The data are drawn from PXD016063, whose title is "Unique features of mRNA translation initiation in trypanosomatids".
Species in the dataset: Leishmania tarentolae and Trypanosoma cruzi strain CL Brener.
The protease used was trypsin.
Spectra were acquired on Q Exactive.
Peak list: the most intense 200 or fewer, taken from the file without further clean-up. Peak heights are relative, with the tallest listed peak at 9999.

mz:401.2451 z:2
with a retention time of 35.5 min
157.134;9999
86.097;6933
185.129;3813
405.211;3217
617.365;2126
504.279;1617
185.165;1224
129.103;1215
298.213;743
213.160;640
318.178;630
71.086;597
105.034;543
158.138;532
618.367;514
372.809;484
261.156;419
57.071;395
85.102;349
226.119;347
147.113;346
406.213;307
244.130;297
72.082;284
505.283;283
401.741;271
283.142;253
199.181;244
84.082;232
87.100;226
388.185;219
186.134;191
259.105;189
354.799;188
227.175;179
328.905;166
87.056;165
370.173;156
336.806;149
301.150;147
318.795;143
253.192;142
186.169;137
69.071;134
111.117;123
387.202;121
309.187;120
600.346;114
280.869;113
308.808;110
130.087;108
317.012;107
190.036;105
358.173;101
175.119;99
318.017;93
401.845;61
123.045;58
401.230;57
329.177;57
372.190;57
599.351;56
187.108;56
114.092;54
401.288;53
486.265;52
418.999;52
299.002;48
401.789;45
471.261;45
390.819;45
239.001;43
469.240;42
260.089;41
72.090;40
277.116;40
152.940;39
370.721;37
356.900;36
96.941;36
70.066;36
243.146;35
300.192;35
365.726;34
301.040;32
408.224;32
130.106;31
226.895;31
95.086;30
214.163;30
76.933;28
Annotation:
m/z 147.113: y1 +K
m/z 261.156: y2 +N
m/z 318.178: y3 +G
m/z 405.211: y4 +S
m/z 504.279: y5 +V
m/z 617.365: y6 +L
m/z 309.187: y6^2
m/z 365.726: y7^2 +I
m/z 185.129: b2 +AI
m/z 298.213: b3 +L
m/z 129.103: y1-H2O
m/z 130.087: y1-NH3
m/z 243.146: y2-H2O
m/z 244.130: y2-NH3
m/z 301.150: y3-NH3
m/z 387.202: y4-H2O
m/z 388.185: y4-NH3
m/z 486.265: y5-H2O
m/z 599.351: y6-H2O
m/z 157.134: a2
m/z 185.165: LV-CO internal
m/z 187.108: VS internal
m/z 199.181: IL-CO internal
m/z 213.160: LV internal
m/z 227.175: IL internal
m/z 259.105: SGN internal
m/z 300.192: LVS internal
m/z 358.173: VSGN internal
m/z 72.082: imm. V
m/z 84.082: imm. K-NH3
m/z 86.097: imm. L/I
m/z 87.056: imm. N
m/z 87.100: imm. L/I+i
m/z 130.106: y1-H2O+i
m/z 158.138: a2+i
m/z 186.134: b2+i
m/z 186.169: LV-CO internal+i
m/z 214.163: LV internal+i
m/z 406.213: y4+i
m/z 505.283: y5+i
m/z 618.367: y6+i
Best match: AILVSGNK [very high, 99%]
Mods: none | Formula: C35H64N10O11 | Error: +0.1 ppm | Cleavages seen: 7 of 7 | Protein: JAB1/MPN/MOV34 metalloenzyme domain-containing protein (Tc00.1047053510089.200, Q4DQZ2) | Species: Trypanosoma cruzi | Precursor neutral mass: 800.476 Da | Residues the ladder does not order: none